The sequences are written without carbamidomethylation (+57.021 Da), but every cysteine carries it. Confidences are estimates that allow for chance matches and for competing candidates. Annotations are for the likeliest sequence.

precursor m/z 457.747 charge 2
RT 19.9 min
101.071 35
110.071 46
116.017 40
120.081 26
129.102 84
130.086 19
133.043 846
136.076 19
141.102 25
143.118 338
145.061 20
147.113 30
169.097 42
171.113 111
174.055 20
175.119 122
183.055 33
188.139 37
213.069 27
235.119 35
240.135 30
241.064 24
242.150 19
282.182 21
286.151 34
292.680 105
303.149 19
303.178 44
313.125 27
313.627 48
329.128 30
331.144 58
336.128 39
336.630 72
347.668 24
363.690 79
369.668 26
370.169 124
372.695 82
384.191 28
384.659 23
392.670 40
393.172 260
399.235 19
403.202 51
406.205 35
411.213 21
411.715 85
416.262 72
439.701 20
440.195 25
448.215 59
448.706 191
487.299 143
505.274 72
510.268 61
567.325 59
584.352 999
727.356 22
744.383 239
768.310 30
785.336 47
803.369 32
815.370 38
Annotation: [(175.119, "y1 +R"), (303.178, "y2 +Q"), (416.262, "y3 +L"), (487.299, "y4 +A"), (584.352, "y5 +P"), (292.680, "y5++"), (744.383, "y6 +C"), (372.695, "y6++"), (171.113, "b2 +GL"), (331.144, "b3 +C"), (286.151, "y2-NH3"), (399.235, "y3-NH3"), (567.325, "y5-NH3"), (727.356, "y6-NH3"), (143.118, "a2"), (303.149, "a3"), (141.102, "PA-CO internal"), (169.097, "PA internal"), (242.150, "LQ internal"), (282.182, "PAL internal"), (329.128, "CPA internal"), (101.071, "Q immonium"), (133.043, "C(cam) immonium")]
Ranked matches: {"GLCPALQR": "confident"}
Monoisotopic mass: 913.4804 Da
Explained intensity: 63%
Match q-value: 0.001

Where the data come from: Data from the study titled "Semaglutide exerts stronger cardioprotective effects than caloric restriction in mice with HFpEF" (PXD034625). Biological source: Mus musculus. Sample details: material: blood plasma. Proteins were subjected to digestion with trypsin. Ion dissociation was performed by HCD.